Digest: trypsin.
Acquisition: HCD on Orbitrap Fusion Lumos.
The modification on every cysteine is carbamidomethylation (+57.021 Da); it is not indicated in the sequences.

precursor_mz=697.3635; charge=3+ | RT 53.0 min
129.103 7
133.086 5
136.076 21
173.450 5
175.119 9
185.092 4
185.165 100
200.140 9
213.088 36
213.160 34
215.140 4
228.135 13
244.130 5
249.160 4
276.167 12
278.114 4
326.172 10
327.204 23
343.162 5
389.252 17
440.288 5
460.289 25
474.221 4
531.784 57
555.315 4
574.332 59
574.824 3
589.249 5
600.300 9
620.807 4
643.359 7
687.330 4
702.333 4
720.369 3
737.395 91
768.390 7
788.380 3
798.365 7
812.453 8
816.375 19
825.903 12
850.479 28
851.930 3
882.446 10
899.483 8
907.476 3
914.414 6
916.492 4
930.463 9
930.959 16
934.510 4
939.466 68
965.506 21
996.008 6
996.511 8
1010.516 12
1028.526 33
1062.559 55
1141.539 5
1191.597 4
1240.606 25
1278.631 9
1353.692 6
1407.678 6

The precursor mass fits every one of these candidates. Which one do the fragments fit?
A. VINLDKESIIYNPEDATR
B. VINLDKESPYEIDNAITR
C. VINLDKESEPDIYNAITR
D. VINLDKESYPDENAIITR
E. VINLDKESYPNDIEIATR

C; VINLDKESEPDIYNAITR. Matched ions (b and y): 16 for A, 19 for B, 28 for C, 21 for D and 20 for E.

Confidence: 0.99
Fragment assignments:
  175.119 y1
  276.167 y2
  389.252 y3
  460.289 y4
  574.332 y5
  737.395 y6
  850.479 y7
  965.506 y8
  1062.559 y9
  531.784 y9 2+
  1191.597 y10
  1278.631 y11
  1407.678 y12
  768.390 y13 2+
  825.903 y14 2+
  882.446 y15 2+
  939.466 y16 2+
  996.008 y17 2+
  213.160 b2
  327.204 b3
  440.288 b4
  555.315 b5
  812.453 b7
  899.483 b8
  1028.526 b9
  1240.606 b11
  620.807 b11 2+
  1353.692 b12
  720.369 y6-NH3
  930.463 y16-H2O 2+
  930.959 y16-NH3 2+
  1010.516 b9-H2O
  185.165 a2
  185.092 int(PD-CO)
  200.140 int(IN-CO)
  213.088 int(PD)
  215.140 int(IT)
  228.135 int(IN)
  244.130 int(DK)
  278.114 int(YN)
  326.172 int(PDI)
  343.162 int(NLD)
  474.221 int(KESE)
  136.076 imm(Y)
  996.511 y17 2+ M+1